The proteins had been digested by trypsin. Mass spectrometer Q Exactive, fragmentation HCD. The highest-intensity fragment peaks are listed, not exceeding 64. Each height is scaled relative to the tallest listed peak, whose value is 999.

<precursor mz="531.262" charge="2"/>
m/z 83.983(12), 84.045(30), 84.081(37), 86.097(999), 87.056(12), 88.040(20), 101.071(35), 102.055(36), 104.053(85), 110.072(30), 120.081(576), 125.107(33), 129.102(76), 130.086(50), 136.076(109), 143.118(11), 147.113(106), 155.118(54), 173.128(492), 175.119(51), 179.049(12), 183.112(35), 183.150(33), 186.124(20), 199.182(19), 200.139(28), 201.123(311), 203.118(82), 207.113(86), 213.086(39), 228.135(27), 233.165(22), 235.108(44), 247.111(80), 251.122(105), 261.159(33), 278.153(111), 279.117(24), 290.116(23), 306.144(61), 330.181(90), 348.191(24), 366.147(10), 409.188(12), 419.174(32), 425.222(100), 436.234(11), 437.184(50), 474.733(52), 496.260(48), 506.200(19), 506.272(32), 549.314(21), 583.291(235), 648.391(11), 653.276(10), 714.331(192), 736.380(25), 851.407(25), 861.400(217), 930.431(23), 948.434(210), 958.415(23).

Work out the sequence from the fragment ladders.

Converting the precursor at m/z 531.262 (2+) to neutral mass gives 1060.509 Da.

y series (read from the C-terminus; start 19.018, water plus a proton):
y1 147.113: +128.095 = K
y2 278.153: +131.040 = M
y3 425.222: +147.069 = F
y4 496.260: +71.038 = A
y5 583.291: +87.031 = S
y6 714.331: +131.040 = M
y7 861.400: +147.069 = F
y8 948.434: +87.034 = S
From the last y ion up to MH+: 113.08 = L/I

b ladder, read from the N-terminal end, beginning with a proton (1.007):
b2 201.123: +200.116 = a gap that could be L/I + S, or T + V
b3 348.191: +147.068 = F

The sequence assigned to this spectrum is LSFMSAFMK, and its computed mass is 1060.509 Da. The masses do not tell L from I, so that choice is not read from the ladders.

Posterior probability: 99%
Annotated peaks:
* 84.081 = imm. K-NH3
* 86.097 = imm. L/I
* 104.053 = imm. M
* 120.081 = imm. F
* 129.102 = y1-H2O
* 130.086 = y1-NH3
* 147.113 = y1
* 173.128 = a2
* 183.112 = b2-H2O
* 201.123 = b2
* 207.113 = SF-CO internal
* 235.108 = SF internal
* 251.122 = FM-CO internal
* 278.153 = y2
* 279.117 = FM internal
* 290.116 = MSA internal
* 306.144 = SAF internal
* 330.181 = b3-H2O
* 348.191 = b3
* 366.147 = SFM internal
* 425.222 = y3
* 437.184 = FMSA internal
* 496.260 = y4
* 583.291 = y5
* 714.331 = y6
* 861.400 = y7
* 948.434 = y8